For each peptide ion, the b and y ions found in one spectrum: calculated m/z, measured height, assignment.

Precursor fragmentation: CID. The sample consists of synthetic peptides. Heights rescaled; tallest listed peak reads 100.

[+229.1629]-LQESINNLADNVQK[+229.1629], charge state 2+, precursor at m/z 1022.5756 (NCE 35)
343.254 10 b(1)+
376.276 21 y(1)+
471.313 16 b(2)+
504.334 23 y(2)+
600.355 29 b(3)+
603.403 10 y(3)+
687.387 29 b(4)+
717.446 100 y(4)+
800.472 21 b(5)+
832.473 32 y(5)+
903.510 37 y(6)+
914.514 24 b(6)+
1028.557 18 b(7)+
1130.637 16 y(8)+
1141.641 31 b(8)+
1212.679 20 b(9)+
1244.680 30 y(9)+
1327.706 75 b(10)+
1357.764 9 y(10)+
1441.748 11 b(11)+
1444.796 24 y(11)+
1540.817 13 b(12)+
1573.838 8 y(12)+
1668.875 12 b(13)+
1701.897 7 y(13)+

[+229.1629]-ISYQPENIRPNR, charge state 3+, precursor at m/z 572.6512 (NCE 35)
175.119 8 y(1)+
271.662 1 y(4)++
328.204 3 y(5)++
343.254 23 b(1)+
385.225 66 y(6)++
386.215 48 y(3)+
430.286 23 b(2)+
498.273 25 y(8)++
542.316 7 y(4)+
562.302 8 y(9)++
593.350 34 b(3)+
643.834 11 y(10)++
655.400 4 y(5)+
665.869 26 b(9)++
687.350 84 y(11)++
714.396 4 b(10)++
721.408 89 b(4)+
769.443 4 y(6)+
771.417 100 b(11)++
947.504 33 b(6)+
995.538 4 y(8)+
1061.547 8 b(7)+
1174.631 4 b(8)+

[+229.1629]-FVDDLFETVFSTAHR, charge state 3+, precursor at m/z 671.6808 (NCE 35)
242.635 7 y(4)++
286.151 2 y(5)++
312.178 7 y(2)+
359.685 22 y(6)++
377.239 11 b(1)+
383.215 11 y(3)+
409.219 6 y(7)++
459.743 7 y(8)++
476.307 4 b(2)+
484.263 34 y(4)+
524.265 9 y(9)++
571.295 50 y(5)+
591.334 14 b(3)+
597.799 18 y(10)++
654.341 76 y(11)++
706.361 17 b(4)+
711.854 6 y(12)++
718.363 100 y(6)+
769.368 6 y(13)++
817.432 15 y(7)+
818.902 12 y(14)++
819.445 55 b(5)+
918.479 15 y(8)+
919.962 18 b(14)++
966.513 27 b(6)+
1047.522 8 y(9)+
1095.556 15 b(7)+
1194.590 2 y(10)+
1196.604 7 b(8)+
1295.672 3 b(9)+

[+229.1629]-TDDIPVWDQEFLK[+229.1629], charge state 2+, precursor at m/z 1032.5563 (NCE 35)
331.218 2 b(1)+
376.276 14 y(1)+
446.245 19 b(2)+
489.360 10 y(2)+
561.272 100 b(3)+
636.428 12 y(3)+
647.356 2 y(8)++
674.356 35 b(4)+
765.471 5 y(4)+
771.409 4 b(5)+
809.938 1 y(11)++
867.451 2 y(12)++
870.477 15 b(6)+
893.529 42 y(5)+
1008.556 14 y(6)+
1056.556 4 b(7)+
1171.583 41 b(8)+
1194.636 15 y(7)+
1293.704 3 y(8)+
1299.642 3 b(9)+
1390.757 88 y(9)+
1428.684 7 b(10)+
1503.841 57 y(10)+
1575.753 7 b(11)+
1618.868 13 y(11)+
1688.837 10 b(12)+
1733.895 3 y(12)+

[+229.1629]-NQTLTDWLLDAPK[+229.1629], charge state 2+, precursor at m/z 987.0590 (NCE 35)
344.213 3 b(1)+
376.276 29 y(1)+
472.272 8 b(2)+
473.328 42 y(2)+
544.366 77 y(3)+
573.319 8 b(3)+
659.393 12 y(4)+
686.403 11 b(4)+
772.477 13 y(5)+
787.451 8 b(5)+
885.561 13 y(6)+
902.478 68 b(6)+
1071.640 41 y(7)+
1088.557 15 b(7)+
1186.667 6 y(8)+
1201.641 19 b(8)+
1287.715 10 y(9)+
1314.725 15 b(9)+
1400.799 5 y(10)+
1429.752 100 b(10)+
1500.790 26 b(11)+
1501.846 17 y(11)+
1629.905 2 y(12)+

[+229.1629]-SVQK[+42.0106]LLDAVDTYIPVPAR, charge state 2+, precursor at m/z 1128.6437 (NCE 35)
343.209 15 y(3)+
539.330 42 y(5)+
544.329 9 b(3)+
652.414 2 y(6)+
714.435 30 b(4)+
715.388 28 y(13)++
721.409 7 b(11)++
815.477 5 y(7)+
827.519 35 b(5)+
908.009 3 b(14)++
916.525 84 y(8)+
940.603 28 b(6)+
1031.552 10 y(9)+
1055.630 100 b(7)+
1201.658 49 y(11)+
1225.735 5 b(9)+
1316.684 24 y(12)+
1340.762 40 b(10)+
1429.769 5 y(13)+
1441.810 8 b(11)+
1542.853 7 y(14)+
1604.873 14 b(12)+
1712.958 2 y(15)+
1717.957 18 b(13)+
1914.078 6 b(15)+

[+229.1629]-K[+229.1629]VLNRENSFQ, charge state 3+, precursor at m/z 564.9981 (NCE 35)
294.145 20 y(2)+
343.752 16 b(2)++
390.685 7 y(6)++
400.294 28 b(3)++
447.707 3 y(7)++
457.315 16 b(4)++
495.220 8 y(4)+
504.249 3 y(8)++
535.366 8 b(5)++
553.783 23 y(9)++
587.428 4 b(1)+
599.887 11 b(6)++
656.909 16 b(7)++
686.497 23 b(2)+
700.425 59 b(8)++
773.959 100 b(9)++
780.363 4 y(6)+
894.406 8 y(7)+
1007.490 10 y(8)+
1106.559 8 y(9)+